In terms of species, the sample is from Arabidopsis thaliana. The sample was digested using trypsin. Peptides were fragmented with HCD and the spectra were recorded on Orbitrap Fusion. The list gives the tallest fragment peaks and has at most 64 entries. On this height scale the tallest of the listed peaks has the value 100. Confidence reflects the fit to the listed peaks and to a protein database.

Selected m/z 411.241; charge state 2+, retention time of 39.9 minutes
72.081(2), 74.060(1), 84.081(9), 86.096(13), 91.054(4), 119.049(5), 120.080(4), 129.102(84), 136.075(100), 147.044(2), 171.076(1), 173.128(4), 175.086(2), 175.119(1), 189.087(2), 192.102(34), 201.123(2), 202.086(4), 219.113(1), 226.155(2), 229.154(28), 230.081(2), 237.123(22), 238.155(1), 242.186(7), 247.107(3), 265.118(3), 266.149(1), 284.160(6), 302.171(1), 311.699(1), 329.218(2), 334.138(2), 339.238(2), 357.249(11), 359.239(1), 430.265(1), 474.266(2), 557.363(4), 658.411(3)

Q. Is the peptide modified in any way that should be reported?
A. No, nothing to report.

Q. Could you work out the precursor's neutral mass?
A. M = (m/z − 1.00728) × 2 = 820.467 Da.

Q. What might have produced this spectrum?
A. YTSIKPL (90%)

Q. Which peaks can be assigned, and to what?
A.
- 74.060: imm T
- 84.081: imm K-NH3
- 86.096: imm L/I
- 136.075: imm Y
- 171.076: int TS-H2O
- 173.128: int SI-CO
- 189.087: int TS
- 201.123: int SI
- 226.155: int KP
- 229.154: y2
- 237.123: a2
- 242.186: int IK
- 247.107: b2-H2O
- 265.118: b2
- 284.160: int TSI-H2O
- 302.171: int TSI
- 329.218: int SIK
- 334.138: b3-H2O
- 339.238: y3-H2O
- 357.249: y3
- 430.265: int TSIK
- 557.363: y5
- 658.411: y6